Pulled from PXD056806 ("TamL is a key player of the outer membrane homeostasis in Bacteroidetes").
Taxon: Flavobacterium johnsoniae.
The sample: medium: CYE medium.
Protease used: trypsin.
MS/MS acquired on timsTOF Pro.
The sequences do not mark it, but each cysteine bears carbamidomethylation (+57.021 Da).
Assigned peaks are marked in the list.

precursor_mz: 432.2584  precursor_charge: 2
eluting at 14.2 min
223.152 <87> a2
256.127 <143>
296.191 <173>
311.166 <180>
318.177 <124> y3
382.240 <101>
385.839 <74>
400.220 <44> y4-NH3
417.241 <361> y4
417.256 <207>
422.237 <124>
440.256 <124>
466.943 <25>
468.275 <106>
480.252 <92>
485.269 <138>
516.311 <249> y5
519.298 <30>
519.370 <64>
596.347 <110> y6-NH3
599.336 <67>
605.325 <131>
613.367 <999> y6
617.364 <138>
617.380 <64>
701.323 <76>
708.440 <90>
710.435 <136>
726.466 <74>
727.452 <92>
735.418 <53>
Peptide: HLPVVNGK (confidence 99%)
Modified residues: none
Monoisotopic mass: 862.5025 Da
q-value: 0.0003
Protein: CBS domain-containing protein (SAMN05444388_101878, A0A1M5HIM7)
Position in protein: 38-45
Order not shown by the fragments: H1-L2, N6-K8